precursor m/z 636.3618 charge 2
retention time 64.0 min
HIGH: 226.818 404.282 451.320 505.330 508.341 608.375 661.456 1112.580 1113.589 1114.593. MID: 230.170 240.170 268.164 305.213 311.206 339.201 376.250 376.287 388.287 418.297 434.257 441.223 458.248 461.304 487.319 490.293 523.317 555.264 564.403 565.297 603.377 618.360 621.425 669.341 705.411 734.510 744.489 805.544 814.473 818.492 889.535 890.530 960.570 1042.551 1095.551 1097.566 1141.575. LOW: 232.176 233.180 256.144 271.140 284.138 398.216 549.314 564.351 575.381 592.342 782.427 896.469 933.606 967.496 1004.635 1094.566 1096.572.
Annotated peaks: 458.248 [y3] | 669.341 [y5] | 782.427 [y6] | 896.469 [y7] | 376.250 [b1] | 490.293 [b2] | 603.377 [b3] | 814.473 [b5] | 441.223 [y3-NH3] | 555.264 [y4-NH3] | 575.381 [a3] | 305.213 [whole tag]
Top hit: (tmtpro)-ANLPNPWR
How sure: good
Chemical formula: C52[13C]7H91N15[15N]2O14 | Calculated mass: 1270.7107 Da | Intensity explained: 13% | Cleavages seen: 4 of 7 | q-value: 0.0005 | From protein: Small heat shock protein (hspC, Q6MPD8) | Neutral mass: 1270.709 Da
Looks chimeric with: (tmtpro)-LADTIAAHM(ox)PLK(tmtpro), 3+, precursor 635.71. Ions: 451.320 [y1] | 564.403 [y2] | 661.456 [y3] | 705.411 [b4] | 818.492 [b5] | 960.570 [b7]

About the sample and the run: Species of origin: Bdellovibrio bacteriovorus HD100. Experimental condition: strain: HD100 and K-12 MG1655; material: cell pellet; genotype: wild type; medium: Ca/HEPES buffer. Enzymatic digestion was performed using trypsin. These spectra were measured on Orbitrap Fusion Lumos.